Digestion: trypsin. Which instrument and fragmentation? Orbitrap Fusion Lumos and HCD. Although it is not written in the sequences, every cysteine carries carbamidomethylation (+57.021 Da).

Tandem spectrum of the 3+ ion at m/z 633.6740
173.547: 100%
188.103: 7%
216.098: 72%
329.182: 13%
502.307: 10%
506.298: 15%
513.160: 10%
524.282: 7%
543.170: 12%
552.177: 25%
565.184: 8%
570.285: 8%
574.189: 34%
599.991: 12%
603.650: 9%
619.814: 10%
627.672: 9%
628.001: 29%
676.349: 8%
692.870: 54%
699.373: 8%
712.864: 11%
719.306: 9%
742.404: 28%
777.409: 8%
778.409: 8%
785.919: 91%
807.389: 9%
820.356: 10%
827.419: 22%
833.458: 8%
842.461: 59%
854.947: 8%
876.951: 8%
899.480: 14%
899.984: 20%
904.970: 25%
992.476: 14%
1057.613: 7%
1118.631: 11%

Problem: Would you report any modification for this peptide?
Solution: No modifications to list.

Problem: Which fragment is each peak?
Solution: 506.30 -> y4+, 502.31 -> y8++, 1118.63 -> y9+, 692.87 -> y11++, 742.40 -> y12++, 785.92 -> y13++, 524.28 -> y13+++, 842.46 -> y14++, 899.48 -> y15++, 599.99 -> y15+++, 216.10 -> b2+, 329.18 -> b3+, 827.42 -> b14++, 876.95 -> b15++, 777.41 -> y13-NH3++, 833.46 -> y14-H2O++, 188.10 -> a2+, 627.67 -> p-H2O+++, 628.00 -> p-NH3+++, 899.98 -> y15++ M+1

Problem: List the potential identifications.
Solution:
* TNLSVHEDKNRVPYVK - 99%